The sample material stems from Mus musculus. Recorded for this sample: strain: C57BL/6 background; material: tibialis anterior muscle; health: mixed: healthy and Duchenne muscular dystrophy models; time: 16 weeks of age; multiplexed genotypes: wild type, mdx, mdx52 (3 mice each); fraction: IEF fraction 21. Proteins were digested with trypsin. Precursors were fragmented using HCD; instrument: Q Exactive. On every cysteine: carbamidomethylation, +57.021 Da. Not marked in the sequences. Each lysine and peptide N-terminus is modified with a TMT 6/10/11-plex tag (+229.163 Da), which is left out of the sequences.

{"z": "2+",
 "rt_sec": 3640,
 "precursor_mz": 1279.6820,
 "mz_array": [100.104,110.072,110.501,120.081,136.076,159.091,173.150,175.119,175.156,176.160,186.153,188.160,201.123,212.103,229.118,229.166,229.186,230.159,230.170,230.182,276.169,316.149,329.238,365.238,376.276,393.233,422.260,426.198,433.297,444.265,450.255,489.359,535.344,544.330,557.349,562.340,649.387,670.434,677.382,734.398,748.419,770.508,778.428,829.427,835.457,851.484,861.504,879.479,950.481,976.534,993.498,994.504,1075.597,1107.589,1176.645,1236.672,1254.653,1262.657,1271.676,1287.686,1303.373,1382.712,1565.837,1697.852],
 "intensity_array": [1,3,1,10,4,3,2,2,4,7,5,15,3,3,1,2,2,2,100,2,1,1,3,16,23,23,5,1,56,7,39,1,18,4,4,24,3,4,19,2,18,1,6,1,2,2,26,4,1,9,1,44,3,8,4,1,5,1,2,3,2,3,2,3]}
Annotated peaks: 230.17 intact tag | 433.30 y2 | 994.50 b7 | 450.26 b2 | 861.50 y5 | 562.34 y3 | 393.23 b1 | 376.28 y1 | 677.38 b4 | 535.34 a3 | 748.42 y4 | 365.24 a1 | 120.08 F immonium | 976.53 y6 | 1107.59 b8 | 778.43 b5 | 1254.65 b9 | 422.26 a2 | 544.33 y3-H2O | 879.48 b6 | 1176.65 y8 | 136.08 Y immonium | 1697.85 b13 | 649.39 a4 | 1075.60 y7 | 1382.71 b10 | 1287.69 y9-NH3 | 159.09 W immonium | 201.12 int TV | 851.48 a6 | 229.12 int DI | 316.15 int TVD
Interpretation: YGINTTDIFQTVDLWEGK 99%
PTMs: only the fixed ones | Molecular formula: C112[13C]8H182N24[15N]2O35 | Precursor mass error: +1.0 ppm | Backbone bonds with an ion: 16 of 17 | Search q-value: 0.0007 | Source protein: Transgelin-2 (Tagln2, Q9WVA4) | Residues: 103-120 | Protein's organism: Mus musculus | Residues the ladder does not order: I3-N4